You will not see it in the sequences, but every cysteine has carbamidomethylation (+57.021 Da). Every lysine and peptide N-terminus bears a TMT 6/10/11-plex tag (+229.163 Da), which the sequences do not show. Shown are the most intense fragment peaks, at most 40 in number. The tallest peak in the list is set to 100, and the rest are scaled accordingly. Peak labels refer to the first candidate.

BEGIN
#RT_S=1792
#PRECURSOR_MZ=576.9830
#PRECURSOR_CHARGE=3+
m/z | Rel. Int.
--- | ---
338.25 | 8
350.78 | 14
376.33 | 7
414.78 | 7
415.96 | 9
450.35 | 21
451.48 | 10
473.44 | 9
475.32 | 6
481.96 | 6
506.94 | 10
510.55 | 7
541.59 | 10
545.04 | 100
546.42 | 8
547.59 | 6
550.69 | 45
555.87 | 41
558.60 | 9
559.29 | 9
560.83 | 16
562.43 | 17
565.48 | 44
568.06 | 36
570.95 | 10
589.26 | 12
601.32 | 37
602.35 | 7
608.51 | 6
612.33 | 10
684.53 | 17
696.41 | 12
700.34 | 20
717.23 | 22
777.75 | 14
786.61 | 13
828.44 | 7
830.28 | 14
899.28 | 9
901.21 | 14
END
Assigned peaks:
338.25,y2 +YR
475.32,y3 +H
589.26,y4 +N
717.23,y5 +Q
830.28,y6 +L
901.21,y7 +A
601.32,b4
700.34,b5 +V
828.44,b6 +Q
414.78,b6++
899.28,b7 +A
450.35,b7++
506.94,b8++ +L
696.41,b11++ +QNH
777.75,b12++ +Y
415.96,y6++ or b2
602.35,b4 isotope
Putative IDs:
#1 VSGQVQALQNHYR 0.99
Mods: only the fixed ones
Error: +0.1 ppm
Intensity explained: 34%
Backbone bonds with an ion: 9 of 12
Protein match: DNA-directed RNA polymerase, mitochondrial (POLRMT, O00411)
Position in protein: 519-531

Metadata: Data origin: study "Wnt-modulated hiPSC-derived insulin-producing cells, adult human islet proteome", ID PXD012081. Derived from Homo sapiens. Sample conditions: run type: fraction series; material: hiPSC-derived pancreatic endocrine cells and adult pancreatic islets (mixed in TMT pool); extract: basic pH reversed-phase peptide fraction. Proteins were proteolysed with trypsin. Peptides were fragmented with CID and the spectra were recorded on Orbitrap Fusion. Fragment m/z values are accurate only to about 0.5.